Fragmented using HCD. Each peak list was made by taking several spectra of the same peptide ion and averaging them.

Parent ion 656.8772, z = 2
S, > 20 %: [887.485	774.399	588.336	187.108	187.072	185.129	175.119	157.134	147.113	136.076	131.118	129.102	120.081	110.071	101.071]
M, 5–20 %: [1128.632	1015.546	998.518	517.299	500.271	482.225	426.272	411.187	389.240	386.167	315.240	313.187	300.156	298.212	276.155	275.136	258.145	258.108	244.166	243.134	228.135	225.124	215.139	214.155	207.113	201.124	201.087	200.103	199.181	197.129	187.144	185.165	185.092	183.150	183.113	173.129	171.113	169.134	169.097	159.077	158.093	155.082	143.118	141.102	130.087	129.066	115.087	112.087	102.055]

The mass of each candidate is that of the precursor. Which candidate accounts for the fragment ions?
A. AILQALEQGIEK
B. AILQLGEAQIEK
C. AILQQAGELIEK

B

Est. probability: 0.99
Interpreted peaks:
y1	147.113
y2	276.155
y3	389.240
y4	517.299
y5	588.336
y7	774.399
y8	887.485
y9	1015.546
y10	1128.632
b2	185.129
b3	298.212
b4	426.272
y1-18	129.102
y1-17	130.087
y2-18	258.145
y4-17	500.271
y9-17	998.518
a2	157.134
int(LG-28)	143.118
int(GE-28)	159.077
int(LG)	171.113
int(GE)	187.072
int(AQ)	200.103
int(EA)	201.087
int(IE-28)	215.139
int(IE-18)	225.124
int(IE)	243.134
int(GEA)	258.108
int(LGE)	300.156
int(AQI)	313.187
int(GEAQ)	386.167
immonium Q	101.071
immonium E	102.055